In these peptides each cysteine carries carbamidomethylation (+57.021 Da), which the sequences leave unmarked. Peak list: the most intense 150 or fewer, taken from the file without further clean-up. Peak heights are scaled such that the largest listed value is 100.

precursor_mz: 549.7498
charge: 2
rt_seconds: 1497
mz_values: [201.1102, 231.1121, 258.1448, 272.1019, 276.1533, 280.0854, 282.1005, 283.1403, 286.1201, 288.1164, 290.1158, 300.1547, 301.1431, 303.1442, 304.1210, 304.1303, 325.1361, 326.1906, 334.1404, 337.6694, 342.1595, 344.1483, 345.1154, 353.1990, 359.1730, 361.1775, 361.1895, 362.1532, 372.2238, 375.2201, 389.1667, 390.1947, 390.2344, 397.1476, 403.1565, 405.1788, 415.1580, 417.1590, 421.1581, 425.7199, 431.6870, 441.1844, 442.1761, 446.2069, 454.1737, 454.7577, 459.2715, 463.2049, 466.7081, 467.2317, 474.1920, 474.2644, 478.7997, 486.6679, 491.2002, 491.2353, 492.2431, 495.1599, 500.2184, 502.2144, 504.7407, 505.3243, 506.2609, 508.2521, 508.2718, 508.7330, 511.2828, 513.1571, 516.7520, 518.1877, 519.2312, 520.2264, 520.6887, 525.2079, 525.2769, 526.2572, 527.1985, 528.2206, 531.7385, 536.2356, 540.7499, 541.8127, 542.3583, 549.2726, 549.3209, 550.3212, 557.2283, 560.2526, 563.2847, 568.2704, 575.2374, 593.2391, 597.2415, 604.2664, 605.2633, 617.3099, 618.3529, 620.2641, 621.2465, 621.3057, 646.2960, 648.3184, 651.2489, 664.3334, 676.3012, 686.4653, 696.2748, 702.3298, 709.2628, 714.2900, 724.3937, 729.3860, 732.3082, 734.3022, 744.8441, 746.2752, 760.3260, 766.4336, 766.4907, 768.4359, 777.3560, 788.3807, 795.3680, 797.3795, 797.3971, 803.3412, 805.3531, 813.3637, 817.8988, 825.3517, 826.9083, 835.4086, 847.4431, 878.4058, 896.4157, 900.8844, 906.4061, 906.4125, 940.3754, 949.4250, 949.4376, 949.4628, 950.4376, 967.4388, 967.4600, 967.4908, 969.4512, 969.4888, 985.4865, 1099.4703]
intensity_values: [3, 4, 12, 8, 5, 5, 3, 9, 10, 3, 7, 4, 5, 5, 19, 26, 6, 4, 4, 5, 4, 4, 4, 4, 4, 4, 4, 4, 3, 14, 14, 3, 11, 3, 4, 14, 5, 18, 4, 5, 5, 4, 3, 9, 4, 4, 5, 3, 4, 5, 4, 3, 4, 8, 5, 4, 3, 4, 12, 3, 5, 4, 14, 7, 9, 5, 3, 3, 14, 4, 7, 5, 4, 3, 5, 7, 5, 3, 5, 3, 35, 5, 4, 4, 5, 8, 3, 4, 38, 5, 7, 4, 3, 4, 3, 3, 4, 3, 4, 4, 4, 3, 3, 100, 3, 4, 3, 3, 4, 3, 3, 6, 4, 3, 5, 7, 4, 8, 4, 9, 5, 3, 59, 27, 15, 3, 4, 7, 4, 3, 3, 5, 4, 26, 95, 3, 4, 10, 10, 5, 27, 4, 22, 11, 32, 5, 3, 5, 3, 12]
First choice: MATMTGMVEK - firm
Theoretical neutral mass: 1097.4919 Da
Error: -6.3 ppm
Bond coverage: 8 of 9
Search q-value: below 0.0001
Protein match: UTP--glucose-1-phosphate uridylyltransferase (CCNA_03752, A0A0H3CCD6)
Taxon: Caulobacter vibrioides
Residues the ladder does not order: E9-K10
Fragment matches:
y2-H2O 258.1448
y2 276.1533
b3-H2O 286.1201
internal MTG 290.1158
b3 304.1303
internal TMT 334.1404
y3 375.2201
internal ATMT 405.1788
b4-H2O 417.1590
internal MTGM 421.1581
y4 506.2609
precursor-H2O 2+ 540.7499
y5 563.2847
b6 593.2391
y6 664.3334
y7-H2O 777.3560
y7 795.3680
y8-H2O 878.4058
y8 896.4157
y9-H2O 949.4376
y9-H2O M+1 950.4376
y9 967.4600

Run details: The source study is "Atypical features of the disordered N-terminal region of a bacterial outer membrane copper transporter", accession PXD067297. In terms of species, the sample is from Caulobacter vibrioides NA1000. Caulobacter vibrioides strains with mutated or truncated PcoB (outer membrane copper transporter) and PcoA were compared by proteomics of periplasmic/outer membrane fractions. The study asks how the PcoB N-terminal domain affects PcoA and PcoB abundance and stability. Recorded for this sample: strain: NA1000; medium: PYE. Cleavage enzyme: trypsin. The measurements were made on timsTOF Pro.